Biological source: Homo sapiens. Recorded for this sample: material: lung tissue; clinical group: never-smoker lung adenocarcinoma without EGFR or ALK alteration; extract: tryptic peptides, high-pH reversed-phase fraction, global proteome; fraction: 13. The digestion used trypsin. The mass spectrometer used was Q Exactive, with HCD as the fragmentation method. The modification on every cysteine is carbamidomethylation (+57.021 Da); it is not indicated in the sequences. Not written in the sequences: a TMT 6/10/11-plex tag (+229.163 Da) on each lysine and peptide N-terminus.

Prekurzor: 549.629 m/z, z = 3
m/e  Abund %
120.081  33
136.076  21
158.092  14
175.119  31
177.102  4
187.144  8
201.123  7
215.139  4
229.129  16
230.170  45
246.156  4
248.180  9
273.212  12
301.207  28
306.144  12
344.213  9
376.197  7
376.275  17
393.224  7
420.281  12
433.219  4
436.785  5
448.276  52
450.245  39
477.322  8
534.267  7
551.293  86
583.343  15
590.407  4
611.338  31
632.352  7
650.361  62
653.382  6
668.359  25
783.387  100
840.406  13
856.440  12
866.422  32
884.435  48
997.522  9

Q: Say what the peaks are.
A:
175.119: y1 +R
246.156: y2 +A
393.224: y3 +F
450.245: y4 +G
551.293: y5 +T
650.361: y6 +V
301.207: b1 +A
448.276: b2 +F
611.338: b3 +Y
668.359: b4 +G
783.387: b5 +D
884.435: b6 +T
997.522: b7 +L
158.092: y1-17
229.129: y2-17
376.197: y3-17
433.219: y4-17
534.267: y5-17
632.352: y6-18
866.422: b6-18
273.212: a1
420.281: a2
583.343: a3
856.440: a6
187.144: int TL-28
201.123: int VT
215.139: int TL
306.144: int TGF
120.081: imm(F)
136.076: imm(Y)
230.170: cleaved tag

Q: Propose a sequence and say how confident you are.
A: AFYGDTLVTGFAR [99%]

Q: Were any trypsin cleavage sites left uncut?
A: Count: 0.

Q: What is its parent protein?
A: Methylcrotonoyl-CoA carboxylase beta chain, mitochondrial (MCCC2, Q9HCC0), residues 349 to 361.